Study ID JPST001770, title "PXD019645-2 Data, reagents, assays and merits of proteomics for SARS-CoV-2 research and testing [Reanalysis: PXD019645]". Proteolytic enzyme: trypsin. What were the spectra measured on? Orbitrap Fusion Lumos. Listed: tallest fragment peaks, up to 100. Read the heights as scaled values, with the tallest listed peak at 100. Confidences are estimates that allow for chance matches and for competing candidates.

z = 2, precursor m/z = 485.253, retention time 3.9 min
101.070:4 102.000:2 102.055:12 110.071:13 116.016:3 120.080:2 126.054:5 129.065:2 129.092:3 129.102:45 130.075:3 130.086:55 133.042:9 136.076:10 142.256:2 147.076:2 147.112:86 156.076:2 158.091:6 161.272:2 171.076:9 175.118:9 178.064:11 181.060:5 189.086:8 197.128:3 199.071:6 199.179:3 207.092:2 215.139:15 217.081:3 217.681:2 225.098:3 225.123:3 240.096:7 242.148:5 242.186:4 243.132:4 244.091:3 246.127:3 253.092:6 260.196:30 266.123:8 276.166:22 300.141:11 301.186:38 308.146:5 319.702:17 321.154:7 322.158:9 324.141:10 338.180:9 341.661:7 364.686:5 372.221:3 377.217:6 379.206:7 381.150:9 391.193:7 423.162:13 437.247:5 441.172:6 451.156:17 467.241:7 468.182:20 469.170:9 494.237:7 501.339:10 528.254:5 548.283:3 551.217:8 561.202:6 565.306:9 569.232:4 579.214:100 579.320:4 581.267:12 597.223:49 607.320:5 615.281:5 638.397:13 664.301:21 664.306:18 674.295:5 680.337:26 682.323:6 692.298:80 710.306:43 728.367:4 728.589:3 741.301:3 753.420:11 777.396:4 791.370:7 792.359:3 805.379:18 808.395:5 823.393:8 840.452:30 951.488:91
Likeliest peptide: ESDHQIIK
Confidence in the match: toss-up
Competing matches: ESDHQILK [toss-up]
Annotated peaks for the leading candidate: 101.070 -> Imm-Q, 102.055 -> a1, 110.071 -> Imm-H, 129.102 -> y1-H2O, 130.086 -> y1-NH3, 147.112 -> y1, 189.086 -> a2, 199.071 -> b2-H2O, 217.081 -> b2, 225.098 -> int(DH-CO), 242.148 -> int(QI), 242.186 -> y2-H2O, 253.092 -> int(DH), 260.196 -> y2, 266.123 -> int(HQ), 319.702 -> y5^2, 377.217 -> y6^2, 379.206 -> int(HQI), 381.150 -> int(DHQ), 441.172 -> a4, 451.156 -> b4-H2O, 468.182 -> int(SDHQ), 469.170 -> b4, 494.237 -> int(DHQI), 501.339 -> y4, 569.232 -> a5, 579.214 -> b5-H2O, 597.223 -> b5, 638.397 -> y5, 692.298 -> b6-H2O, 710.306 -> b6, 753.420 -> y6, 805.379 -> b7-H2O, 823.393 -> b7, 840.452 -> y7